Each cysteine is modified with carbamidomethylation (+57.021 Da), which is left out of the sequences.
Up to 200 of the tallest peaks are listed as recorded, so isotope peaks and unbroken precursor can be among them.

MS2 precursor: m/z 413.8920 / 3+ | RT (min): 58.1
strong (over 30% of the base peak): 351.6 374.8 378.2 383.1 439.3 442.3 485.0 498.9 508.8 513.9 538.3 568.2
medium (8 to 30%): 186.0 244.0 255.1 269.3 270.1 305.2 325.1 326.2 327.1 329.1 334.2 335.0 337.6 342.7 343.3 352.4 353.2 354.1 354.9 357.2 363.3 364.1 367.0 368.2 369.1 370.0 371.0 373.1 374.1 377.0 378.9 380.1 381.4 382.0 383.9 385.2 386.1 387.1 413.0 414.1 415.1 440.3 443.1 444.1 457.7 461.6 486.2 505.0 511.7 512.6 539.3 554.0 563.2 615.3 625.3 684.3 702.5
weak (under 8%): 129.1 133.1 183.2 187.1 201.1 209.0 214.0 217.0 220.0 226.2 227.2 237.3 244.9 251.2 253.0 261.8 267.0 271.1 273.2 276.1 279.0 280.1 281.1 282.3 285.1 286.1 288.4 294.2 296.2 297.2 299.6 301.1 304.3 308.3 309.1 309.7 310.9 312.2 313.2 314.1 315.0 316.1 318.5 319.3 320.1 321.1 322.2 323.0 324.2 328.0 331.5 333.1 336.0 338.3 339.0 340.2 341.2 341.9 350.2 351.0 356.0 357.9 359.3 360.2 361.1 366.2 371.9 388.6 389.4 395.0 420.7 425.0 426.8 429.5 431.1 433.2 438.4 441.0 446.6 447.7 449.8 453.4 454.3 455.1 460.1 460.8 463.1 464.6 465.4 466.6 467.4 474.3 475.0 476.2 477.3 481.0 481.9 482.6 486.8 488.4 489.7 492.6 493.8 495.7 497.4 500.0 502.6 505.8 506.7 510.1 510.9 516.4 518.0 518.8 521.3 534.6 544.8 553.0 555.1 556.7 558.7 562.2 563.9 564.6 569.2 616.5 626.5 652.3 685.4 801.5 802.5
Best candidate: NVRNMSVIAHV - very strong
Formula: C52H90N18O15S; Calculated monoisotopic mass: 1238.6554 Da; Precursor error: -1.0 ppm; Explained intensity: 18%; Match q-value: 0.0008; From protein: Elongation factor 2 (eft201, O14460); Neutral mass: 1238.654 Da; Residues the ladder does not order: R3-N4, H10-V11
Matched peaks:
y2 255.1
y3 326.2
b6^2 351.6
y7^2 378.9
y4 439.3
y4 isotope 440.3
b8^2 457.7
y9^2 513.9
y5 538.3
y5 isotope 539.3
y10^2 563.2
b5 615.3
y6 625.3

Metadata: Source species: Schizosaccharomyces pombe OY26. Digest: Asp-N. The fragmentation method was CID, and the measurements were made on LTQ Orbitrap Elite. Fragment m/z values are accurate only to about 0.5.